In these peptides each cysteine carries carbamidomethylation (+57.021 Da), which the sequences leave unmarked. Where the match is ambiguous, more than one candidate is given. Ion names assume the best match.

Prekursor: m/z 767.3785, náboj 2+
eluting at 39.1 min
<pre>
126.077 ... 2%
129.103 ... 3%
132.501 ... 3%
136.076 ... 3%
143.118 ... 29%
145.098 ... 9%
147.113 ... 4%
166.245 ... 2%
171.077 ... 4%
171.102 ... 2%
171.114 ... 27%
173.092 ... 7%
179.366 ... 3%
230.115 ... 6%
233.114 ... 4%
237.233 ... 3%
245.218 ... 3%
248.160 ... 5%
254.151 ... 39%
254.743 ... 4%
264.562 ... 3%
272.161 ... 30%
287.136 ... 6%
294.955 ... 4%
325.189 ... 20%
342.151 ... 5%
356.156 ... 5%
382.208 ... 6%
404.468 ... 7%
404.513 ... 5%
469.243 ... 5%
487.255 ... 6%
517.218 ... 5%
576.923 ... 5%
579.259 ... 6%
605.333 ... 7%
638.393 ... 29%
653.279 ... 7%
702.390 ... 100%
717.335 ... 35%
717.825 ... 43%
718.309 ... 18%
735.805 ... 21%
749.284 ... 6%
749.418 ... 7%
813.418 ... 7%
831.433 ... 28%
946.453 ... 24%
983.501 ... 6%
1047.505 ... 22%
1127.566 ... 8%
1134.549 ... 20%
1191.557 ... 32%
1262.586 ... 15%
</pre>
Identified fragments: y1 +K (147.113), y2 +T (248.160), y5 +PM[Oxidation]L (605.333), y6 +P (702.390), y7 +E (831.433), y8 +D (946.453), y9 +T (1047.505), y10 +S (1134.549), y11 +G (1191.557), y12 +A (1262.586), b2 +GI (171.114), b3 +T (272.161), b6 +AGS (487.255), y1-H2O (129.103), y6-CH4SO (638.393), y7-H2O (813.418), y9-CH4SO (983.501), y11-CH4SO (1127.566), b3-H2O (254.151), b4-H2O (325.189), b5-H2O (382.208), b6-H2O (469.243), a2 (143.118), internal TA-CO (145.098), internal TA (173.092), internal TAG (230.115), internal PPM[Oxidation] (342.151)
Peptide matches:
- GITAGSTDEPPM[Oxidation]LTK, 0.99
Mods: oxidation on M12; Calculated mass: 1532.7392 Da; Precursor error: +2.1 ppm; Share of listed intensity explained: 70%; Measured neutral mass: 1532.742 Da; Order not shown by the fragments: G1-I2, P11-L13

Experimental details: The biological source of the sample is Homo sapiens. Fragmentation used: HCD.